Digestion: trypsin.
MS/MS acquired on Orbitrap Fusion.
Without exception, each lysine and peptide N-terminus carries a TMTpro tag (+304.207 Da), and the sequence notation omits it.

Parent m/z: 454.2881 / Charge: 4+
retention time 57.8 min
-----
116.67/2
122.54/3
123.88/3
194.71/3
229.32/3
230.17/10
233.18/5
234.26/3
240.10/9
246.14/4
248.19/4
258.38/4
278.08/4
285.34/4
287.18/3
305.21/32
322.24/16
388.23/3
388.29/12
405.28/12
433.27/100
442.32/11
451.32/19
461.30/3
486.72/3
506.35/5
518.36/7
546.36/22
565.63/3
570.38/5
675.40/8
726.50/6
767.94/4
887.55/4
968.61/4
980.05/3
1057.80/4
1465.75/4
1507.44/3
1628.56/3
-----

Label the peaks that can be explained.
451.32 y(1), 442.32 y(2)(2+), 506.35 y(3)(2+), 570.38 y(4)(2+), 433.27 b(1), 546.36 b(2), 675.40 b(3), 405.28 a(1), 518.36 a(2), 305.21 whole tag

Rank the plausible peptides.
QIEQQKK - 0.99

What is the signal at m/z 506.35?
The peak at m/z 506.35 is assigned to y(3)(2+), which represents the last 3 residues (QKK), charge 2+.

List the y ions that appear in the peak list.
y1, y2, y3 and y4.

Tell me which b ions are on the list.
b1, b2 and b3.